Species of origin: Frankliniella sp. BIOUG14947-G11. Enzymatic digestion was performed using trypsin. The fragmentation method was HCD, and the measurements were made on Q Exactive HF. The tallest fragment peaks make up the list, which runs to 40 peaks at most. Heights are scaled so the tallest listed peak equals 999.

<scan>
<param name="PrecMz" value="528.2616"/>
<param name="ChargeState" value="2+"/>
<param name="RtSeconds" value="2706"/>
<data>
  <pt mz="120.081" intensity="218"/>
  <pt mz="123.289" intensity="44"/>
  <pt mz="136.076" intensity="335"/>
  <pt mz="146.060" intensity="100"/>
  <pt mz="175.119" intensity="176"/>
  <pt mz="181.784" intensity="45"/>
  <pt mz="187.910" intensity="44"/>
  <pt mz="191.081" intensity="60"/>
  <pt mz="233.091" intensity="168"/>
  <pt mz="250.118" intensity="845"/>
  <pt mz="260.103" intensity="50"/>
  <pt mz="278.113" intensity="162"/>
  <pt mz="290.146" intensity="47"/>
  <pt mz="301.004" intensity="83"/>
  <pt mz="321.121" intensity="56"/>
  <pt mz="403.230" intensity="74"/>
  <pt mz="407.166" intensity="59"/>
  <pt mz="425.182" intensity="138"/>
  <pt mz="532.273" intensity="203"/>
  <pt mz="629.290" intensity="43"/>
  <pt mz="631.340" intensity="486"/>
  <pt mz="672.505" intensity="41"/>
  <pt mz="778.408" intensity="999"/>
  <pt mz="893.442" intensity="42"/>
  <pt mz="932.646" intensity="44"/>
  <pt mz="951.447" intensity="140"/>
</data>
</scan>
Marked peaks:
175.119 → y1 +R
290.146 → y2 +D
403.230 → y3 +L
532.273 → y4 +E
631.340 → y5 +V
778.408 → y6 +F
278.113 → b2 +NY
425.182 → b3 +F
260.103 → b2-H2O
407.166 → b3-H2O
250.118 → a2
120.081 → imm F
136.076 → imm Y
Rank 1: NYFVELDR
Confidence: 99%
Modifications: none
Formula: C48H70N12O15
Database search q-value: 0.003
Neutral mass: 1054.509 Da
Order taken from the database: N1-Y2